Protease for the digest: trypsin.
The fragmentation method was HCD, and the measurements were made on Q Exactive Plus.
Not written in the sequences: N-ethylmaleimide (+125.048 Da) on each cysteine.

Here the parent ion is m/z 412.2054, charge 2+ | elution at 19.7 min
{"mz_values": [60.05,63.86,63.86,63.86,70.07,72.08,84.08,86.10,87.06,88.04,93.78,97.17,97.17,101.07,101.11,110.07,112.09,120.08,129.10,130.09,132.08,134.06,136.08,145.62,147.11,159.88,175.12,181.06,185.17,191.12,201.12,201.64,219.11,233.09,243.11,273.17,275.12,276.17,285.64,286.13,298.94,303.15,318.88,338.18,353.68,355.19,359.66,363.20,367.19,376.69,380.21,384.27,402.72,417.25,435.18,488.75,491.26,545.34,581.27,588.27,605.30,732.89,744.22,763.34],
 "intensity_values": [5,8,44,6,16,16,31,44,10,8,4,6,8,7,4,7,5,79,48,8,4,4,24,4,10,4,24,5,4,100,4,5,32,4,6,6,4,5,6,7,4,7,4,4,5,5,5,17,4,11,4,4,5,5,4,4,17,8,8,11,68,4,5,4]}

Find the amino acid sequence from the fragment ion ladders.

At charge 2+, a precursor m/z of 412.2054 gives a neutral mass of 822.396 Da.

Stepping through the y ions from the C-terminus, beginning from water plus a proton (19.018):
y1 175.12: +156.10 = R
y2 276.17: +101.05 = T
y3 363.20: +87.03 = S
y4 491.26: +128.06 = Q
y5 605.30: +114.04 = N
Whole peptide (MH+) minus the last y ion: 218.10 = a mass that would fit A + F

These singly charged ions give only part of the sequence: [gap 218.10]NQSTR.

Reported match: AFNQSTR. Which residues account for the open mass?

AF accounts for the 218.10 gap (calc. 218.106).
Whole peptide: calculated 822.398 Da, measured 822.396.

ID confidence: near certain, 99%
Annotated peaks: 60.05 immonium S, 87.06 immonium N, 101.07 immonium Q, 112.09 immonium R-NH3, 120.08 immonium F, 175.12 y1+, 191.12 a2+, 219.11 b2+, 243.11 int NQ, 276.17 y2+, 303.15 y5++, 363.20 y3+, 376.69 y6++, 491.26 y4+, 588.27 y5-NH3+, 605.30 y5+